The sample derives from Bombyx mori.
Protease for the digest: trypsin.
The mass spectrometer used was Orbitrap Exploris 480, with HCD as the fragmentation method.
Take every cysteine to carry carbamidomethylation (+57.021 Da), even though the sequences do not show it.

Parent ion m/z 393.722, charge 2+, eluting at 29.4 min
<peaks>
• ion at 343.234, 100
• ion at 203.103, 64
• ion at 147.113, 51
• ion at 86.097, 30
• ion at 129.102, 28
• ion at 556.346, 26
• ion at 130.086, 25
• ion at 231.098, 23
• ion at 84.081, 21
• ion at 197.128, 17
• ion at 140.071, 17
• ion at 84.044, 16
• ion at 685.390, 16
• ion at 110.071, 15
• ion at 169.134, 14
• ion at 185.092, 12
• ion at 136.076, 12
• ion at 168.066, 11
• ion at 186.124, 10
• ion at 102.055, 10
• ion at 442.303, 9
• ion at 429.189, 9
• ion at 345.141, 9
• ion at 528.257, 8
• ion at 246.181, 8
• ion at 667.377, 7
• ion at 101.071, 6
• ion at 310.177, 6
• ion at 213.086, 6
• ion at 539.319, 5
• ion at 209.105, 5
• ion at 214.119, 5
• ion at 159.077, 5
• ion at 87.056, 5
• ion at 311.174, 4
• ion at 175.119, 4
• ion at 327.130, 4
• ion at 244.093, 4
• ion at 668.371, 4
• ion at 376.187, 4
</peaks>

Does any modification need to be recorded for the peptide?
No, none.

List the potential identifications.
TENVPVK, 0.99

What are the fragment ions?
y1 147.113
y2 246.181
y3 343.234
y4 442.303
y5 556.346
y6 685.390
b2 231.098
b3 345.141
y1-H2O 129.102
y1-NH3 130.086
y5-NH3 539.319
y6-H2O 667.377
b2-H2O 213.086
b3-H2O 327.130
a2 203.103
VP-CO internal 169.134
NV-CO internal 186.124
VP internal 197.128
NV internal 214.119
EN internal 244.093
NVP internal 311.174
Imm-E-H2O 84.044
Imm-K-NH3 84.081
Imm-N 87.056
Imm-E 102.055

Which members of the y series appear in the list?
y1, y2, y3, y4, y5 and y6.